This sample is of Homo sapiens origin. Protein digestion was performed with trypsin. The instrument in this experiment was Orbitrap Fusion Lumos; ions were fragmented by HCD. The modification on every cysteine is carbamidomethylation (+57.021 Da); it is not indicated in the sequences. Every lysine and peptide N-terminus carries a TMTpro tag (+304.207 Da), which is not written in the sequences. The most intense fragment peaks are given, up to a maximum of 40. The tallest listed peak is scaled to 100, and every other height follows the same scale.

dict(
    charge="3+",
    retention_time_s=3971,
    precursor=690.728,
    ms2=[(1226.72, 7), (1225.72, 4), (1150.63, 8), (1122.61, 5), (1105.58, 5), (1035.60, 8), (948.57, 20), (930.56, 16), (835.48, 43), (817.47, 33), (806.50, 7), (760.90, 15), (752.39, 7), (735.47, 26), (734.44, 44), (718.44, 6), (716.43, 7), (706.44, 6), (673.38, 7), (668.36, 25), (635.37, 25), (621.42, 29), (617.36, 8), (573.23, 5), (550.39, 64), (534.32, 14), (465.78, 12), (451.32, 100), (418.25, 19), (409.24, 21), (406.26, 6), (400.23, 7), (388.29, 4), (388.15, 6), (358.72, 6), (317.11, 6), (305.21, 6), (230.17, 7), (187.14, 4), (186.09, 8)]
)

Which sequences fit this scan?
TQTVTISDNANAVK
Estimated confidence: 99%

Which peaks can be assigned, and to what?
{"186.09": "int. NA", "305.21": "whole tag", "317.11": "int. SDN", "388.15": "int. SDNA", "406.26": "b1+", "451.32": "y1+", "534.32": "b2+", "550.39": "y2+", "617.36": "b3-H2O+", "621.42": "y3+", "635.37": "b3+", "706.44": "a4+", "716.43": "b4-H2O+", "718.44": "y4-NH3+", "734.44": "b4+", "735.47": "y4+", "806.50": "y5+", "817.47": "b5-H2O+", "835.48": "b5+", "930.56": "b6-H2O+", "948.57": "b6+", "1035.60": "b7+", "1105.58": "y8-NH3+", "1122.61": "y8+", "1150.63": "b8+"}